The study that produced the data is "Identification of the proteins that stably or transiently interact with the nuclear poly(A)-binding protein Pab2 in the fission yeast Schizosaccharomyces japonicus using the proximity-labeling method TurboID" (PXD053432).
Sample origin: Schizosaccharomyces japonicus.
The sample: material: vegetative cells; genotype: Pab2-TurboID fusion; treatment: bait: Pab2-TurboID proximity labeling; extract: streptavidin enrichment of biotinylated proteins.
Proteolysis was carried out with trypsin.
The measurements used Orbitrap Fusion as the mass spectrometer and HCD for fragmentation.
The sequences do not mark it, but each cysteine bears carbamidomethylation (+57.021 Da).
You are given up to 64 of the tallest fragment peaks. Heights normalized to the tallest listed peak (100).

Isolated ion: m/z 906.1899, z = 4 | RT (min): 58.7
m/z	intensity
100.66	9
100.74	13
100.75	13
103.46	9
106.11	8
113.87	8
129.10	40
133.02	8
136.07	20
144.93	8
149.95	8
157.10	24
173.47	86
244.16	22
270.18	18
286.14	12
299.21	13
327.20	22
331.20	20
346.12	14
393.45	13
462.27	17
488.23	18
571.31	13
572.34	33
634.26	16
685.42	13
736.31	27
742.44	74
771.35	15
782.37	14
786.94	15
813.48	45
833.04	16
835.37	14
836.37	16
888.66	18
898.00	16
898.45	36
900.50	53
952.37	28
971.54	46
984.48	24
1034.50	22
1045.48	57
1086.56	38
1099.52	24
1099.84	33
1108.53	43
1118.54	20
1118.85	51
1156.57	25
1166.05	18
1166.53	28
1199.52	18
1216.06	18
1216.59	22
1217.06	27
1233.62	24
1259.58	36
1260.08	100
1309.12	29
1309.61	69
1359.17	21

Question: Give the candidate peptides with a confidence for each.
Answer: GVLGYTEDAVVSTDFTGDHHSSIFDASAGIQLSPK [very strong]

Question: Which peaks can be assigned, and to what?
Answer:
ion	m/z
a2	129.10
imm(Y)	136.07
b2	157.10
y2	244.16
b3	270.18
internal DAV	286.14
a4	299.21
b4	327.20
y3	331.20
internal TED	346.12
y5	572.34
y6	685.42
y7	742.44
y8	813.48
b8	835.37
y9	900.50
y10	971.54
y20^2	1034.50
y11	1086.56
y21-NH3^2	1099.52
y22-H2O^2	1156.57
y23^2	1216.06
y12-NH3	1216.59
y12	1233.62
y24^2	1259.58
y24^2+i	1260.08
y25^2	1309.12
y25^2+i	1309.61

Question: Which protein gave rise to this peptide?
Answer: Glyceraldehyde-3-phosphate dehydrogenase (SJAG_06621, T0S2Y8), residues 272 to 306; the same sequence is also encoded elsewhere (other genes: 2).

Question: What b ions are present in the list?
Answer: b2, b3, b4 and b8.

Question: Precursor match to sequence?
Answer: Error +0.9 ppm vs. calculated m/z 906.1890.